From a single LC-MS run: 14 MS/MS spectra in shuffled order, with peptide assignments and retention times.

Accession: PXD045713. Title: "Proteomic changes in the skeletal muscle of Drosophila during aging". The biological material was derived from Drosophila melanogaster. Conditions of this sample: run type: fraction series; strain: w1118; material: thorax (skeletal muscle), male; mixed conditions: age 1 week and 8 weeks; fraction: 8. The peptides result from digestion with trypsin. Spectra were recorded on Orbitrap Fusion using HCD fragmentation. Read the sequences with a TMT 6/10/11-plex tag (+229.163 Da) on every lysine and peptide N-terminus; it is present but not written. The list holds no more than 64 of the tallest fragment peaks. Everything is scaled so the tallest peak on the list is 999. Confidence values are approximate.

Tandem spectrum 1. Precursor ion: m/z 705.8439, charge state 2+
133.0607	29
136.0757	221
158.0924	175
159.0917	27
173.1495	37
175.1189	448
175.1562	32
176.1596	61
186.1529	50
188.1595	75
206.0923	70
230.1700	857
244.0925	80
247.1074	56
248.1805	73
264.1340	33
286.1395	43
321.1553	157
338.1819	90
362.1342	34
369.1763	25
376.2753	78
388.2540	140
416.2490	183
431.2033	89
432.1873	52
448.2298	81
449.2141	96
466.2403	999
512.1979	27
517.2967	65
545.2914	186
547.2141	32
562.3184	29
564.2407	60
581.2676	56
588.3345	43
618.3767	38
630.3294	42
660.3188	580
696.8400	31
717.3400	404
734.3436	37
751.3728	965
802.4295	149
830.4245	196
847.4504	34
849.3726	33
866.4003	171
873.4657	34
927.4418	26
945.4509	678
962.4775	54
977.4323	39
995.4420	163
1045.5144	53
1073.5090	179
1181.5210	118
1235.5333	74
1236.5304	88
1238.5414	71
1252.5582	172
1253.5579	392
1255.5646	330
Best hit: WEDGLDQYR, firm
Fragment assignments:
466.2403 y3
751.3728 y6
230.1700 tag ion
945.4509 b6
660.3188 b3
175.1189 y1
717.3400 b4
136.0757 Imm-Y
830.4245 b5
545.2914 b2
416.2490 b1
1073.5090 b7
158.0924 y1-NH3
866.4003 y7
995.4420 y8
321.1553 y2-NH3
802.4295 a5
388.2540 a1
449.2141 y3-NH3
338.1819 y2
448.2298 y3-H2O
244.0925 internal-DQ
517.2967 a2
564.2407 y4-NH3
581.2676 y4
1045.5144 a7
286.1395 internal-DGL
977.4323 y8-H2O
734.3436 y6-NH3
849.3726 y7-NH3
696.8400 p-H2O(2+)
159.0917 Imm-W
927.4418 b6-H2O
Elution time: 54.4 minutes

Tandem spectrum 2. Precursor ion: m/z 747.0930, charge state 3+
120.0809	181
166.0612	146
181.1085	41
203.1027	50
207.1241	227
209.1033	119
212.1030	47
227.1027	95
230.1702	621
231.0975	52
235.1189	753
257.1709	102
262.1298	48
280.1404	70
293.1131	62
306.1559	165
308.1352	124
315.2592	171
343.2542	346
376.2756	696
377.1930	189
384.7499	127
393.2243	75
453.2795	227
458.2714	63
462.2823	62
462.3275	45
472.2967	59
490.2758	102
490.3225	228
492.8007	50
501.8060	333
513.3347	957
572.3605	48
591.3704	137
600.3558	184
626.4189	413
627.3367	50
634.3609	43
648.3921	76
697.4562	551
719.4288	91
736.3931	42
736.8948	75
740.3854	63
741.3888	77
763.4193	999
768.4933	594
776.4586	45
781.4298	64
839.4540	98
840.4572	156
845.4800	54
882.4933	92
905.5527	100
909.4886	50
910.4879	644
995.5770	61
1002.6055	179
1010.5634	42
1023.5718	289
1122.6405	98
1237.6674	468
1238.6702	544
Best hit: LFTGDFIVDPHAALHK, firm
Fragment assignments:
763.4193 b5
513.3347 y2
235.1189 internal-PH
376.2756 y1
910.4879 b6
230.1702 tag ion
768.4933 y5
697.4562 y4
1238.6702 b9 isotope
1237.6674 b9
626.4189 y3
343.2542 b1
501.8060 y7(2+)
1023.5718 b7
490.3225 b2
207.1241 internal-PH-CO
453.2795 y6(2+)
377.1930 internal-PHAA
120.0809 Imm-F
1002.6055 y7
315.2592 a1
306.1559 internal-PHA
591.3704 b3
384.7499 y5(2+)
209.1033 internal-HA
490.2758 internal-PHAAL
257.1709 y2(2+)
905.5527 y6
1122.6405 b8
882.4933 a6
648.3921 b4
393.2243 internal-HAAL
280.1404 internal-HAA
995.5770 a7
627.3367 internal-PHAALH
462.3275 a2
736.3931 b11(2+)
181.1085 internal-HA-CO
Elution time: 103.3 minutes

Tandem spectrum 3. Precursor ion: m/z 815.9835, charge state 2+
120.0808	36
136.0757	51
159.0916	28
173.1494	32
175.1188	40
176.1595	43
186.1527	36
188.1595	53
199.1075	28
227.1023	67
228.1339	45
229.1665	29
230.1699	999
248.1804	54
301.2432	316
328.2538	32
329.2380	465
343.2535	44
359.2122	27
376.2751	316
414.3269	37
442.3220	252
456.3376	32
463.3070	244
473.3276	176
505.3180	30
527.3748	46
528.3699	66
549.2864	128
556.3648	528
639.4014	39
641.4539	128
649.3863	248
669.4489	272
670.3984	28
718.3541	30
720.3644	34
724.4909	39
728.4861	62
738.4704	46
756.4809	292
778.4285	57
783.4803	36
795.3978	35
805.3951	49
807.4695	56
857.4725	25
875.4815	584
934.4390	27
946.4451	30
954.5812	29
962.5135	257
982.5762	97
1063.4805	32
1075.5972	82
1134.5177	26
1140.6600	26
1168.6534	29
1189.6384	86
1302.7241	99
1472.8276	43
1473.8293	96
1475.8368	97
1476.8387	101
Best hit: VLNLSPEWSK, firm
Fragment assignments:
230.1699 tag ion
875.4815 y5
556.3648 b3
329.2380 b1
376.2751 y1
301.2432 a1
756.4809 b5
669.4489 b4
962.5135 y6
442.3220 b2
649.3863 y3
463.3070 y2
641.4539 a4
1302.7241 y9
982.5762 b7
1189.6384 y8
1075.5972 y7
227.1023 internal-PE
528.3699 a3
728.4861 a5
778.4285 y4
807.4695 p-NH3(2+)
738.4704 b5-H2O
228.1339 internal-LN
414.3269 a2
954.5812 a7
1168.6534 b8
199.1075 internal-PE-CO
159.0916 Imm-W
1140.6600 a8
857.4725 y5-H2O
Elution time: 95.1 minutes

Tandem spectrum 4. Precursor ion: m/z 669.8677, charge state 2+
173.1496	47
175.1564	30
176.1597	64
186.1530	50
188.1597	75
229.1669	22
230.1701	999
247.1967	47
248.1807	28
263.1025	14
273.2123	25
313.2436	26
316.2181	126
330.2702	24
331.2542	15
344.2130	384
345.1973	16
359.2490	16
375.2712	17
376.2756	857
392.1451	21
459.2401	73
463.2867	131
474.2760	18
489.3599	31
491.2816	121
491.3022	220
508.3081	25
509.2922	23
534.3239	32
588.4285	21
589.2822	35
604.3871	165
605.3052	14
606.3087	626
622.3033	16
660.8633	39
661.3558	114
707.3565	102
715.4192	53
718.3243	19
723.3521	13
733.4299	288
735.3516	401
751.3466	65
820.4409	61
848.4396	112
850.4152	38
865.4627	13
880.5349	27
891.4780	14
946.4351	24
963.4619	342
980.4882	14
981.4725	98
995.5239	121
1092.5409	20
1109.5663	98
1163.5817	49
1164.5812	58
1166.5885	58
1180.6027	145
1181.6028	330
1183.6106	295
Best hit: NFDEIDK, firm
Fragment assignments:
230.1701 tag ion
376.2756 y1
606.3087 b3
735.3516 b4
344.2130 b1
963.4619 b6
733.4299 y4
491.3022 y2
604.3871 y3
463.2867 a2
316.2181 a1
491.2816 b2
995.5239 y6
661.3558 p-NH3(2+)
848.4396 b5
707.3565 a4
820.4409 a5
715.4192 y4-H2O
660.8633 p-H2O(2+)
589.2822 b3-NH3
946.4351 b6-NH3
392.1451 internal-FDE
718.3243 b4-NH3
474.2760 y2-NH3
359.2490 y1-NH3
263.1025 internal-FD
Elution time: 49.6 minutes

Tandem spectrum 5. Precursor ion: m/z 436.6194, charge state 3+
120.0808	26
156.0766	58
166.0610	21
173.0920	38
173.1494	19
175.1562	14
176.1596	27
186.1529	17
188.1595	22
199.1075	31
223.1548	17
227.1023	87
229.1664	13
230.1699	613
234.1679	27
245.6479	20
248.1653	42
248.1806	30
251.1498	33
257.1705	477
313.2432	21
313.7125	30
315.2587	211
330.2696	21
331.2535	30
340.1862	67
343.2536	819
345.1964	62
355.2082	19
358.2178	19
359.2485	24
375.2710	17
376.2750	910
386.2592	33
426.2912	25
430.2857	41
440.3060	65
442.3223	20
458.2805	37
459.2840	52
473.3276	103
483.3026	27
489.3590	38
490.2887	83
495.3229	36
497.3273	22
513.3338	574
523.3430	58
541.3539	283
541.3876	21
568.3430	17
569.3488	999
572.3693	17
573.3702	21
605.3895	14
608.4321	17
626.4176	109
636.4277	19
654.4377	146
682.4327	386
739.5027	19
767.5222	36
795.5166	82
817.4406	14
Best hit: LPELLHK, firm
Fragment assignments:
569.3488 b3
376.2750 y1
343.2536 b1
230.1699 tag ion
513.3338 y2
257.1705 y2(2+)
682.4327 b4
541.3539 a3
315.2587 a1
654.4377 a4
626.4176 y3
227.1023 internal-PE
795.5166 b5
340.1862 internal-PEL
440.3060 b2
767.5222 a5
495.3229 y2-H2O
251.1498 internal-LH
199.1075 internal-PE-CO
313.7125 y3(2+)
483.3026 y6(2+)
359.2485 y1-NH3
739.5027 y4
223.1548 internal-LH-CO
Elution time: 75.8 minutes

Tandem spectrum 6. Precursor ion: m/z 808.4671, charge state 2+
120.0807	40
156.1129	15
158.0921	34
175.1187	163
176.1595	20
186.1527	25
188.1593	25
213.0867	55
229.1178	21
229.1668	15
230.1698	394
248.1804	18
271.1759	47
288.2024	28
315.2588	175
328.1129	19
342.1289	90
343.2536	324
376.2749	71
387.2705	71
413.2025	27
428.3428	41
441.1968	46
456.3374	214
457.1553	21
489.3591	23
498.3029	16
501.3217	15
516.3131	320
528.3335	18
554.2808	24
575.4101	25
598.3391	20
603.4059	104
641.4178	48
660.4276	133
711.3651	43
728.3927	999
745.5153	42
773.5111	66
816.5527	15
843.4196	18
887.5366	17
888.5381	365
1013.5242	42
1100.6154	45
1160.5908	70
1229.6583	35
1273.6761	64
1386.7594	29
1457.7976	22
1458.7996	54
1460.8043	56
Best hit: LLFGIDPDEVLR, firm
Fragment assignments:
728.3927 y6
230.1698 tag ion
888.5381 b6
343.2536 b1
516.3131 y4
456.3374 b2
315.2588 a1
175.1187 y1
660.4276 b4
603.4059 b3
342.1289 internal-PDE
387.2705 y3
1160.5908 y10
773.5111 b5
1273.6761 y11
213.0867 internal-DP
271.1759 y2-NH3
441.1968 internal-IDPD
1100.6154 b8
711.3651 y6-NH3
745.5153 a5
1013.5242 y9
428.3428 a2
120.0807 Imm-F
1229.6583 b9
158.0921 y1-NH3
288.2024 y2
575.4101 a3
554.2808 internal-PDEVL
457.1553 internal-DPDE
229.1178 internal-ID
328.1129 internal-DPD
843.4196 y7
498.3029 y4-H2O
Elution time: 134.4 minutes

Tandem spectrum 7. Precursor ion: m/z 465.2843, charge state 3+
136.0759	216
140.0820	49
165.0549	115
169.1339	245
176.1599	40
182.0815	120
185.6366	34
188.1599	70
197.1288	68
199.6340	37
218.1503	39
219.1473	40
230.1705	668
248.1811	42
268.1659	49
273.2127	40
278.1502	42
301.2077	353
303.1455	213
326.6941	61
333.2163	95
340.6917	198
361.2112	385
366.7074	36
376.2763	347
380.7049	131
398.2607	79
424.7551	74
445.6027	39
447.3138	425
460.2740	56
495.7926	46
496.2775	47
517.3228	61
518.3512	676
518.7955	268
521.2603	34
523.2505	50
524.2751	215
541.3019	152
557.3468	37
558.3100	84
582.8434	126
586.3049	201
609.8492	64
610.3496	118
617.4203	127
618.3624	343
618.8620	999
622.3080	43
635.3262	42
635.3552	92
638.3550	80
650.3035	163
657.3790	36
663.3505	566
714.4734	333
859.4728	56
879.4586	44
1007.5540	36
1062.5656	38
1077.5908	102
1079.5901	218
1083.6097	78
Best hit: MYRPVAAK, firm
Fragment assignments:
518.3512 y3
230.1705 tag ion
663.3505 b3-NH3
447.3138 y2
361.2112 b1
376.2763 y1
714.4734 y5
136.0759 Imm-Y
524.2751 b2
340.6917 b3(2+)
380.7049 b4-NH3(2+)
617.4203 y4
333.2163 a1
517.3228 y7(2+)
859.4728 b5-NH3
268.1659 internal-PVA
496.2775 a2
Elution time: 36.0 minutes

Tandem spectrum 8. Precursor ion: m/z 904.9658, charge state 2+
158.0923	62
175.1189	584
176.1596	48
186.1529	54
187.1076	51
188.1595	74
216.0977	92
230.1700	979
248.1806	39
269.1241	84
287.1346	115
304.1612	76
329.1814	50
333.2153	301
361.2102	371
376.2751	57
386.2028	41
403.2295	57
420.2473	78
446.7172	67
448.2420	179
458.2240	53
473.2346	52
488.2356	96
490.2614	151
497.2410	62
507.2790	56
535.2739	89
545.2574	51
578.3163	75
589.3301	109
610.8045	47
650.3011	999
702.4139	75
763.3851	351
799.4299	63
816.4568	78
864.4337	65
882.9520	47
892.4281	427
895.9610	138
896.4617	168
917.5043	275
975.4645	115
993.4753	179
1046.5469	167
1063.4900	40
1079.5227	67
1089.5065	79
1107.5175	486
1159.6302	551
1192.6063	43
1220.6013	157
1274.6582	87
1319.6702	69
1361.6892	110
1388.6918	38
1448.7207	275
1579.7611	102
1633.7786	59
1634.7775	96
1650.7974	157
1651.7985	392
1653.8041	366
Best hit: MSSDIETNIVSVER, firm
Fragment assignments:
650.3011 b4
230.1700 tag ion
175.1189 y1
1159.6302 y10
1107.5175 b8
892.4281 b6
361.2102 b1
763.3851 b5
333.2153 a1
917.5043 y8
1448.7207 y13
448.2420 b2
993.4753 b7
896.4617 p-H2O(2+) isotope
1046.5469 y9
1220.6013 b9
490.2614 y4
895.9610 p-H2O(2+)
287.1346 y2-NH3
975.4645 b7-H2O
1361.6892 y12
589.3301 y5
216.0977 internal-TN
535.2739 b3
1274.6582 y11
1089.5065 b8-H2O
420.2473 a2
816.4568 y7
304.1612 y2
702.4139 y6
1319.6702 b10
1079.5227 a8
864.4337 a6
799.4299 y7-NH3
158.0923 y1-NH3
403.2295 y3
507.2790 a3
458.2240 internal-IETN
473.2346 y4-NH3
187.1076 internal-VS
329.1814 internal-TNI
1192.6063 a9
386.2028 y3-NH3
1388.6918 b11-H2O
Elution time: 68.0 minutes

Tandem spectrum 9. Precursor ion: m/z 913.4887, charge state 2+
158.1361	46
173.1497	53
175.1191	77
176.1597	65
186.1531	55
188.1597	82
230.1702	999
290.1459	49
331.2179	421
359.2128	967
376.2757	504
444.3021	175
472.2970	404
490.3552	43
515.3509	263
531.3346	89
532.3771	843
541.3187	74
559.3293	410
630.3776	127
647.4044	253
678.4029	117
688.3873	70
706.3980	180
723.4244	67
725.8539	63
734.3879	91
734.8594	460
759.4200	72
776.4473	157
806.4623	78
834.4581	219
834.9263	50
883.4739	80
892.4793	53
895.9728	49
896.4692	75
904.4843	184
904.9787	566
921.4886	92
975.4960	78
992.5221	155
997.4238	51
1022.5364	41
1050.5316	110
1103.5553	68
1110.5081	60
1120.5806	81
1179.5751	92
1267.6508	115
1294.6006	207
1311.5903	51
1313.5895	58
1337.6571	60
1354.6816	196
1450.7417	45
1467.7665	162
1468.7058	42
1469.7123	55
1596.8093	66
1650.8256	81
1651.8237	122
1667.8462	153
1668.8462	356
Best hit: ELSFQSEEDRK, firm
Fragment assignments:
230.1702 tag ion
359.2128 b1
532.3771 y2
904.9787 p-NH3(2+)
376.2757 y1
331.2179 a1
559.3293 b3
472.2970 b2
515.3509 y2-NH3
647.4044 y3
834.4581 b5
1294.6006 b9
1354.6816 y9
904.4843 p-H2O(2+)
706.3980 b4
444.3021 a2
1467.7665 y10
776.4473 y4
992.5221 y6
630.3776 y3-NH3
678.4029 a4
1267.6508 y8
1050.5316 b7
1179.5751 b8
921.4886 b6
734.3879 y10(2+)
531.3346 a3
1120.5806 y7
806.4623 a5
975.4960 y6-NH3
541.3187 b3-H2O
759.4200 y4-NH3
688.3873 b4-H2O
1103.5553 y7-NH3
725.8539 b10(2+)
1337.6571 y9-NH3
1450.7417 y10-NH3
1022.5364 a7
Elution time: 39.9 minutes

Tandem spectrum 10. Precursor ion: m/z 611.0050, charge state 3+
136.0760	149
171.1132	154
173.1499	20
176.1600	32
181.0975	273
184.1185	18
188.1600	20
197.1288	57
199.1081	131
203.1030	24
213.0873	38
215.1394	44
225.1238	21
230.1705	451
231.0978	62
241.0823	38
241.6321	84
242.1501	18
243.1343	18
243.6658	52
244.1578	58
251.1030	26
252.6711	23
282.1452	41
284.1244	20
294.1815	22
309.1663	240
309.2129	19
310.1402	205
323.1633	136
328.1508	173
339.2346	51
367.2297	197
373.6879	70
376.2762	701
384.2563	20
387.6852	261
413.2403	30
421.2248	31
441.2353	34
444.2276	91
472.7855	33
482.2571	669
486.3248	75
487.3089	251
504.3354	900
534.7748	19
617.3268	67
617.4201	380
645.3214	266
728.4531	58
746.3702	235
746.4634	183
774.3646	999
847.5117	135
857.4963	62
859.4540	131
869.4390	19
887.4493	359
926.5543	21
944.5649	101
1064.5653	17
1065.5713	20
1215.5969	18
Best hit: HDYELPTEIQK, firm
Fragment assignments:
774.3646 b4
504.3354 y2
376.2762 y1
482.2571 b2
230.1705 tag ion
617.4201 y3
887.4493 b5
181.0975 internal-PT-H2O
645.3214 b3
387.6852 b4(2+)
487.3089 y2-NH3
746.3702 a4
310.1402 internal-PTE-H2O
367.2297 b1
746.4634 y4
328.1508 internal-PTE
171.1132 internal-PT-CO
136.0760 Imm-Y
323.1633 b3(2+)
847.5117 y5
199.1081 internal-PT
859.4540 a5
944.5649 y6
444.2276 b5(2+)
241.6321 b2(2+)
486.3248 y2-H2O
617.3268 a3
231.0978 internal-TE
244.1578 y2-NH3(2+)
728.4531 y4-H2O
339.2346 a1
215.1394 internal-EL-CO
213.0873 internal-TE-H2O
441.2353 internal-ELPT
472.7855 y6(2+)
203.1030 internal-TE-CO
252.6711 y2(2+)
926.5543 y6-H2O
225.1238 internal-EL-H2O
869.4390 b5-H2O
309.2129 y3(2+)
243.1343 internal-EL
184.1185 b1(2+)
242.1501 internal-IQ
Elution time: 55.2 minutes

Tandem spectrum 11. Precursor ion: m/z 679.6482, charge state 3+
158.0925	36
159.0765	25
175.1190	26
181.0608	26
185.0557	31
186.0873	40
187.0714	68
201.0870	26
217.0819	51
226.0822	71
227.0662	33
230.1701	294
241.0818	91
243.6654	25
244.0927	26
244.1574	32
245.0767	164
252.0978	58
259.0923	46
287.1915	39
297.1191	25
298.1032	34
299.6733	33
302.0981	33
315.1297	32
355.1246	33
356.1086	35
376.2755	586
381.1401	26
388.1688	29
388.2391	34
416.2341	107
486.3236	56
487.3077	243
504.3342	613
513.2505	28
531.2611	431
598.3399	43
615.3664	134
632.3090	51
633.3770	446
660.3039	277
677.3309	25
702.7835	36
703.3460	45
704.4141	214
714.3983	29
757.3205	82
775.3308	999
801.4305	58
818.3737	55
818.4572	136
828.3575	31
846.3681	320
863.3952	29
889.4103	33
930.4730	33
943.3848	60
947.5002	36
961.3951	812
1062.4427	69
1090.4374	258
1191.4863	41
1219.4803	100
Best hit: GEDEDADEENAEQK, firm
Fragment assignments:
775.3308 b5
961.3951 b7
504.3342 y2
376.2755 y1
633.3770 y3
531.2611 b3
846.3681 b6
230.1701 tag ion
660.3039 b4
1090.4374 b8
487.3077 y2-NH3
704.4141 y4
245.0767 internal-ED
818.4572 y5
615.3664 y3-H2O
416.2341 b2
1219.4803 b9
241.0818 internal-EE-H2O
757.3205 b5-H2O
226.0822 internal-EN-H2O
1062.4427 a8
187.0714 internal-DA
943.3848 b7-H2O
801.4305 y5-NH3
486.3236 y2-H2O
818.3737 a6
217.0819 internal-ED-CO
632.3090 a4
259.0923 internal-EE
1191.4863 a9
186.0873 internal-NA
287.1915 b1
158.0925 internal-NA-CO
947.5002 y6
388.2391 a2
227.0662 internal-ED-H2O
302.0981 internal-DAD
930.4730 y6-NH3
315.1297 internal-ENA
244.1574 y2-NH3(2+)
828.3575 b6-H2O
513.2505 b3-H2O
244.0927 internal-EN
201.0870 internal-AE
159.0765 internal-DA-CO
297.1191 internal-ENA-H2O
Elution time: 28.5 minutes

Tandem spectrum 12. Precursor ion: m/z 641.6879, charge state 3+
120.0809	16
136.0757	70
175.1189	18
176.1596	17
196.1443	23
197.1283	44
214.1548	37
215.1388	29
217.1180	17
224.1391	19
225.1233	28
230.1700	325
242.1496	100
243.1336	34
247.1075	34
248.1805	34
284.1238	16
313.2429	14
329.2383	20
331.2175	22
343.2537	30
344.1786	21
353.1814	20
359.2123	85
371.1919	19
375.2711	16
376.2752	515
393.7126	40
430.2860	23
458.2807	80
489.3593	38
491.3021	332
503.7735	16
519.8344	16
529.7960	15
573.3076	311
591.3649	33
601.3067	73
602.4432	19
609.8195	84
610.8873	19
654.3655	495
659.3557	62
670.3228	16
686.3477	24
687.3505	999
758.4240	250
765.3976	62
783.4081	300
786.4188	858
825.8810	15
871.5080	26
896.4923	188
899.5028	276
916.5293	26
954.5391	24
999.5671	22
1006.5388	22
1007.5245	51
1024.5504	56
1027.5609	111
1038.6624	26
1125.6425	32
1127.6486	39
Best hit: EVDNVLQLEYDK, firm
Fragment assignments:
687.3505 b4
786.4188 b5
376.2752 y1
654.3655 y3
491.3021 y2
230.1700 tag ion
573.3076 b3
783.4081 y4
899.5028 b6
758.4240 a5
896.4923 y5
1027.5609 b7
242.1496 internal-LQ
359.2123 b1
458.2807 b2
136.0757 Imm-Y
765.3976 y4-H2O
659.3557 a4
1024.5504 y6
1007.5245 y6-NH3
214.1548 internal-LQ-CO
243.1336 internal-LE
215.1388 internal-LE-CO
225.1233 internal-LE-H2O
871.5080 a6
430.2860 a2
331.2175 a1
1006.5388 y6-H2O
999.5671 a7
353.1814 internal-QLE-H2O
371.1919 internal-QLE
503.7735 y6-H2O(2+)
670.3228 b4-NH3
Elution time: 86.8 minutes

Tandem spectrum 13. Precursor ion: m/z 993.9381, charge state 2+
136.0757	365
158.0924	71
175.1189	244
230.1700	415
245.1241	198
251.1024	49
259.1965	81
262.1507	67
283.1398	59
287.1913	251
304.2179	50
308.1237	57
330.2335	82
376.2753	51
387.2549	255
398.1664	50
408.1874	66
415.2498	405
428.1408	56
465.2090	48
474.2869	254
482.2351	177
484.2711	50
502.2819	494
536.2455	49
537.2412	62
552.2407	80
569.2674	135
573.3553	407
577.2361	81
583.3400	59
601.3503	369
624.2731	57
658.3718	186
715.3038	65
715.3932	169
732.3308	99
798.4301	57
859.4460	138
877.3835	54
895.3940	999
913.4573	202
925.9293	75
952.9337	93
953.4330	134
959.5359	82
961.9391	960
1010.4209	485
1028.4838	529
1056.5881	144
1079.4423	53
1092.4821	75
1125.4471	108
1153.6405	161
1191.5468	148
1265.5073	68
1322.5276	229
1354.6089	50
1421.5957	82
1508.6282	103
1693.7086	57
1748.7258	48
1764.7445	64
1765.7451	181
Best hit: GQSVGGM[+15.9949]DDYYSGYSR, firm
Fragment assignments:
895.3940 y7
961.9391 p-CH4SO(2+)
1028.4838 b9-CH4SO
502.2819 b3
1010.4209 y8
230.1700 tag ion
573.3553 a4
415.2498 b2
601.3503 b4
136.0757 Imm-Y
387.2549 a2
474.2869 a3
287.1913 b1
175.1189 y1
1322.5276 y12-CH4SO
913.4573 b8-CH4SO
245.1241 y2-NH3
658.3718 b5
482.2351 y4
715.3932 b6
1191.5468 b10-CH4SO
569.2674 y5
1125.4471 y9
1508.6282 y14-CH4SO
732.3308 y6
1421.5957 y13-CH4SO
259.1965 a1
552.2407 y5-NH3
1092.4821 b9
158.0924 y1-NH3
1265.5073 y11-CH4SO
262.1507 y2
408.1874 y3-NH3
715.3038 y6-NH3
583.3400 b4-H2O
798.4301 b7-CH4SO
308.1237 internal-YSG
877.3835 y7-H2O
484.2711 b3-H2O
1354.6089 b11-CH4SO
251.1024 internal-YS
465.2090 y4-NH3
Elution time: 32.8 minutes

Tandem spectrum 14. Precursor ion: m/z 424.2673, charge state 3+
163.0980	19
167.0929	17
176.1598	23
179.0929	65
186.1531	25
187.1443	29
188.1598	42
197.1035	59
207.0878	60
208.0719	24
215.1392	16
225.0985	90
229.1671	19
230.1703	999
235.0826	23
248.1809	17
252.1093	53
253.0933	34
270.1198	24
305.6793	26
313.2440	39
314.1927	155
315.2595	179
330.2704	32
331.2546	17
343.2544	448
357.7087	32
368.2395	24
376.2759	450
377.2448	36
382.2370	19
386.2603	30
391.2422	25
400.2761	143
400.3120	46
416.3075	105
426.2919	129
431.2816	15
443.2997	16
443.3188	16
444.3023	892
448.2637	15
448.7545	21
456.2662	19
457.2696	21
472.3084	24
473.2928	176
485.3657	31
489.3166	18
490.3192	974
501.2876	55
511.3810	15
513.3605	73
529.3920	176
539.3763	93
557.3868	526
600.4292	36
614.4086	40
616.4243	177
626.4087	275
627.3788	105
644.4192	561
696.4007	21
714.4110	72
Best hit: LTLSHNK, firm
Fragment assignments:
230.1703 tag ion
490.3192 y2
444.3023 b2
644.4192 b4
557.3868 b3
376.2759 y1
343.2544 b1
626.4087 b4-H2O
315.2595 a1
616.4243 a4
529.3920 a3
473.2928 y2-NH3
314.1927 y3(2+)
426.2919 b2-H2O
627.3788 y3
416.3075 a2
539.3763 b3-H2O
225.0985 internal-SH
714.4110 y4
207.0878 internal-SH-H2O
197.1035 internal-SH-CO
252.1093 internal-HN
357.7087 y4(2+)
187.1443 internal-TL-CO
305.6793 y3-NH3(2+)
391.2422 b5(2+)
472.3084 y2-H2O
696.4007 y4-H2O
456.2662 y6-NH3(2+)
382.2370 b5-H2O(2+)
215.1392 internal-TL
448.2637 b6(2+)
Elution time: 35.5 minutes